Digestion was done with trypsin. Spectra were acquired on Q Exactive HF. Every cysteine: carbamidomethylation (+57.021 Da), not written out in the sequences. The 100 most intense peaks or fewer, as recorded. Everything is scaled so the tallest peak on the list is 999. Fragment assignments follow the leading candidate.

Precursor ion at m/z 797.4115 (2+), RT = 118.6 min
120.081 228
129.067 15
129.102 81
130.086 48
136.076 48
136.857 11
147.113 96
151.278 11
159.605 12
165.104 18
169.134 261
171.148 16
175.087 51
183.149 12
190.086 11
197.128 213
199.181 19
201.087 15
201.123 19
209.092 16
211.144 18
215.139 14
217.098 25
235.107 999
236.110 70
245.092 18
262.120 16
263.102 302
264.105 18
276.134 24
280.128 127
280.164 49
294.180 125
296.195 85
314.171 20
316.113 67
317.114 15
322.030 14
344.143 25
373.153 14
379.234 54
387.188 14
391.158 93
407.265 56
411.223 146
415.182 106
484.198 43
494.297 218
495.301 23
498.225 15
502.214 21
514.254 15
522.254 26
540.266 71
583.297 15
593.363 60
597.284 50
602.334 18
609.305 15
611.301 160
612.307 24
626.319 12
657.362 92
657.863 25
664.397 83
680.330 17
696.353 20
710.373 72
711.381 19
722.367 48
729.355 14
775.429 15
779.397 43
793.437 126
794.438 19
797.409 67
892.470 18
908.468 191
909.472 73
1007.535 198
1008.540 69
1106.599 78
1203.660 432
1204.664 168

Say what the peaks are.
147.113 = y1, 294.180 = y2, 407.265 = y3, 494.297 = y4, 593.363 = y5, 664.397 = y6, 793.437 = y7, 908.468 = y8, 1007.535 = y9, 1106.599 = y10, 1203.660 = y11, 602.334 = y11 2+, 263.102 = b2, 391.158 = b3, 129.102 = y1-H2O, 130.086 = y1-NH3, 775.429 = y7-H2O, 657.362 = y12-H2O 2+, 245.092 = b2-H2O, 373.153 = b3-H2O, 235.107 = a2, 797.409 = precursor 2+, 169.134 = internal PV-CO, 197.128 = internal PV, 201.087 = internal EA, 201.123 = internal SL, 276.134 = internal FQ, 296.195 = internal PVV, 314.171 = internal VVD, 316.113 = internal DEA, 344.143 = internal VDE, 387.188 = internal EAVS, 411.223 = internal PVVD, 415.182 = internal VDEA, 540.266 = internal PVVDE, 611.301 = internal PVVDEA, 120.081 = Imm-F, 236.110 = a2 13C, 264.105 = b2 13C, 317.114 = internal DEA 13C, 495.301 = y4 13C, 612.307 = internal PVVDEA 13C, 657.863 = y12-H2O 2+ 13C, 794.438 = y7 13C, 909.472 = y8 13C, 1008.540 = y9 13C, 1204.664 = y11 13C

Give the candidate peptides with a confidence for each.
DFQPVVDEAVSLFK (prob. 0.99)

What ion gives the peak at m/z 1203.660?
The ion y11 gives the peak at m/z 1203.660; it corresponds to the last 11 residues (PVVDEAVSLFK), charge 1+.

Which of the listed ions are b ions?
b2 and b3.

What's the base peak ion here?
m/z 235.107 is a2: the first 2 residues (DF), charge 1+, minus CO.

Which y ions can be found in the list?
y1, y2, y3, y4, y5, y6, y7, y8, y9, y10 and y11.